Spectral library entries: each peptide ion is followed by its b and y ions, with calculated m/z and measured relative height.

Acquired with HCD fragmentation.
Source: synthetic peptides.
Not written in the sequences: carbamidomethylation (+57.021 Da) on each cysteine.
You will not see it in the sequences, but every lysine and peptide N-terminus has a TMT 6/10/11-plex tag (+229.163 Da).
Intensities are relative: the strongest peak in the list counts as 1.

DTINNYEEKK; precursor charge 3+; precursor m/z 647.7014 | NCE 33
345.197[0.840] [b1]|367.270[0.980] [y2(2+)]|376.276[0.540] [y1]|431.792[1.000] [y3(2+)]|446.245[0.360] [b2]|
496.313[0.220] [y4(2+)]|559.329[0.260] [b3]|577.845[0.390] [y5(2+)]|634.866[0.280] [y6(2+)]|673.372[0.220] [b4]|
691.888[0.400] [y7(2+)]|733.534[0.090] [y2]|748.430[0.180] [y8(2+)]|783.414[0.190] [b9(2+)]|787.415[0.220] [b5]|
798.953[0.490] [y9(2+)]|862.576[0.090] [y3]|950.478[0.050] [b6]|991.619[0.060] [y4]|1079.521[0.110] [b7]|
1154.682[0.030] [y5]|1208.563[0.070] [b8]

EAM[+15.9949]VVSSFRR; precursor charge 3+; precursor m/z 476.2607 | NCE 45
166.114[0.010] [y2(2+)]|175.119[0.650] [y1]|239.648[0.050] [y3(2+)]|283.164[0.100] [y4(2+)]|326.680[0.050] [y5(2+)]|
331.220[0.240] [y2]|359.213[0.440] [b1]|376.214[0.040] [y6(2+)]|425.748[0.030] [y7(2+)]|430.250[1.000] [b2]|
565.320[0.040] [y4]|577.285[0.230] [b3]|652.353[0.120] [y5]|676.354[0.040] [b4]|751.421[0.060] [y6]|
850.489[0.010] [y7]

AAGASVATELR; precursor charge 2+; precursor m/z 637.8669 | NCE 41
175.119[0.880] [y1]|288.203[1.000] [y2]|301.207[0.460] [b1]|372.244[0.210] [b2]|417.246[0.050] [y3]|
429.266[0.200] [b3]|500.303[0.300] [b4]|518.293[0.050] [y4]|587.335[0.670] [b5]|589.330[0.070] [y5]|
686.403[0.330] [b6]|688.399[0.040] [y6]|757.441[0.260] [b7]|775.431[0.060] [y7]|846.468[0.040] [y8]|
858.488[0.100] [b8]|903.489[0.100] [y9]|974.527[0.170] [y10]|987.531[0.090] [b9]

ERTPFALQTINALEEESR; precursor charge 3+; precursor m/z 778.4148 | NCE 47
175.119[0.720] [y1]|258.161[0.160] [b2(2+)]|262.151[1.000] [y2]|308.684[0.060] [b3(2+)]|359.213[0.240] [b1]|
391.194[0.340] [y3]|430.745[0.470] [b5(2+)]|466.264[0.610] [b6(2+)]|515.314[0.210] [b2]|520.236[0.400] [y4]|
522.806[0.380] [b7(2+)]|586.835[0.540] [b8(2+)]|616.362[0.050] [b3]|637.359[0.270] [b9(2+)]|649.279[0.190] [y5]|
693.901[0.060] [b10(2+)]|750.922[0.120] [b11(2+)]|762.363[0.190] [y6]|833.400[0.170] [y7]|860.483[0.200] [b5]|
931.520[0.270] [b6]|947.443[0.300] [y8]|1044.604[0.200] [b7]|1060.527[0.130] [y9]|1161.575[0.100] [y10]|
1172.662[0.050] [b8]

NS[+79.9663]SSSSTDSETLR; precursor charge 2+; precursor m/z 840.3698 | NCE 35
175.119[0.540] [y1]|288.203[0.090] [y2]|344.213[0.480] [b1]|389.251[0.270] [y3]|511.211[0.090] [b2]|
518.293[0.050] [y4]|605.325[1.000] [y5]|720.352[0.070] [y6]|821.400[0.050] [y7]|908.432[0.090] [y8]|
995.464[0.240] [y9]|1075.414[0.120] [b8]|1082.496[0.100] [y10]|1169.528[0.290] [y11]

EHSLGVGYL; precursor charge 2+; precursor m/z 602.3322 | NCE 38
132.102[0.050] [y1]|295.165[0.110] [y2]|348.698[0.110] [b4(2+)]|352.187[0.010] [y3]|359.213[0.080] [b1]|
377.208[1.000] [b5(2+)]|426.742[0.080] [b6(2+)]|455.253[0.250] [b7(2+)]|496.272[0.160] [b2]|583.304[0.250] [b3]|
696.388[0.090] [b4]|753.409[0.290] [b5]|852.478[0.060] [b6]|909.499[0.130] [b7]

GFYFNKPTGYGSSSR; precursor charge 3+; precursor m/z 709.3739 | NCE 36
175.119[0.420] [y1]|262.151[0.040] [y2]|287.192[0.170] [b1]|434.260[0.220] [b2]|436.215[0.020] [y4]|
493.237[0.110] [y5]|597.323[0.250] [b3]|608.350[1.000] [b6(2+)]|634.843[0.160] [y10(2+)]|656.300[0.030] [y6]|
656.876[0.030] [b7(2+)]|691.865[0.120] [y11(2+)]|707.400[0.120] [b8(2+)]|713.321[0.150] [y7]|735.911[0.190] [b9(2+)]|
744.392[0.140] [b4]|765.399[0.180] [y12(2+)]|814.369[0.100] [y8]|817.443[0.150] [b10(2+)]|845.953[0.210] [b11(2+)]|
846.931[0.200] [y13(2+)]|858.435[0.150] [b5]|889.469[0.170] [b12(2+)]|911.422[0.980] [y9]|920.465[0.130] [y14(2+)]|
932.985[0.090] [b13(2+)]|976.501[0.380] [b14(2+)]

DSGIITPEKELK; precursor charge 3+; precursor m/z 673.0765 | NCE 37
345.197[0.539] [b1]|376.276[0.461] [y1]|432.229[0.231] [b2]|488.334[0.539] [y4(2+)]|489.251[0.461] [b3]|
489.360[0.385] [y2]|601.381[1.000] [y6(2+)]|602.335[0.923] [b4]|618.402[0.231] [y3]|651.905[0.461] [y7(2+)]|
700.414[0.154] [b9(2+)]|708.447[0.308] [y8(2+)]|715.419[0.615] [b5]|764.935[0.308] [b10(2+)]|793.500[0.154] [y10(2+)]|
816.466[0.461] [b6]|821.477[0.154] [b11(2+)]|837.016[0.308] [y11(2+)]|1042.562[0.077] [b8]|1201.756[0.308] [y6]|
1302.803[0.077] [y7]

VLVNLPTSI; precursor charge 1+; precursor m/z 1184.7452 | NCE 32
329.239[0.300] [b1]|417.234[0.130] [y4]|442.323[0.440] [b2]|530.318[0.030] [y5]|541.391[0.410] [b3]|
655.434[1.000] [b4]|768.518[0.580] [b5]|865.571[0.010] [b6]|966.619[0.020] [b7]|1053.651[0.020] [b8]

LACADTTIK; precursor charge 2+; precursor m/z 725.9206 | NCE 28
343.254[0.590] [b1]|376.276[0.720] [y1]|414.291[0.430] [b2]|489.360[0.130] [y2]|574.322[0.210] [b3]|
590.407[0.120] [y3]|645.359[0.190] [b4]|691.455[0.850] [y4]|760.386[1.000] [b5]|806.482[0.220] [y5]|
861.434[0.080] [b6]|877.519[0.220] [y6]|962.481[0.200] [b7]|1037.550[0.340] [y7]|1075.566[0.250] [b8]|
1108.587[0.370] [y8]

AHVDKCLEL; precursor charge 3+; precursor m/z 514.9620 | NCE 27
132.102[0.111] [y1]|219.637[0.111] [b2(2+)]|261.145[0.111] [y2]|269.171[0.111] [b3(2+)]|301.207[0.056] [b1]|
326.684[0.389] [b4(2+)]|438.266[0.611] [b2]|505.313[0.611] [b5(2+)]|534.259[0.056] [y4]|553.310[0.111] [y7(2+)]|
585.329[0.611] [b6(2+)]|641.871[1.000] [b7(2+)]|652.362[0.056] [b4]|706.392[0.666] [b8(2+)]|891.517[0.111] [y5]|
1006.544[0.111] [y6]

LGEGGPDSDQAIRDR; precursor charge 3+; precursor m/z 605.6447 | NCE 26
175.119[0.490] [y1]|290.146[0.030] [y2]|315.688[0.020] [y5(2+)]|343.254[0.060] [b1]|379.717[0.610] [y6(2+)]|
400.276[0.010] [b2]|437.230[0.020] [y7(2+)]|480.746[0.670] [y8(2+)]|529.318[0.100] [b3]|586.340[0.020] [b4]|
643.361[0.110] [b5]|643.808[0.190] [y12(2+)]|736.840[0.130] [y14(2+)]|758.427[0.010] [y6]|763.394[0.050] [b13(2+)]|
820.908[1.000] [b14(2+)]|855.441[0.330] [b7]|942.473[0.020] [b8]|1057.500[0.270] [b9]

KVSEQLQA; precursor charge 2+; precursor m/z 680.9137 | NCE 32
218.114[0.090] [y2]|331.198[0.030] [y3]|451.789[0.240] [b4(2+)]|515.818[1.000] [b5(2+)]|572.361[0.670] [b6(2+)]|
587.428[0.070] [b1]|636.390[0.640] [b7(2+)]|686.497[0.030] [b2]|773.529[0.010] [b3]|902.571[0.060] [b4]|
1030.630[0.110] [b5]|1143.714[0.070] [b6]

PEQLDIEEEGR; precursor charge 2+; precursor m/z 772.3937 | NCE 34
175.119[0.260] [y1]|232.140[0.730] [y2]|361.183[0.380] [y3]|456.266[0.340] [b2]|490.226[0.300] [y4]|
584.324[0.290] [b3]|619.268[0.080] [y5]|697.408[0.160] [b4]|732.352[0.900] [y6]|812.435[1.000] [b5]|
847.379[0.120] [y7]|925.519[0.180] [b6]|960.463[0.090] [y8]|1054.562[0.240] [b7]|1088.522[0.120] [y9]|
1183.604[0.170] [b8]|1217.564[0.050] [y10]|1312.647[0.090] [b9]|1369.668[0.130] [b10]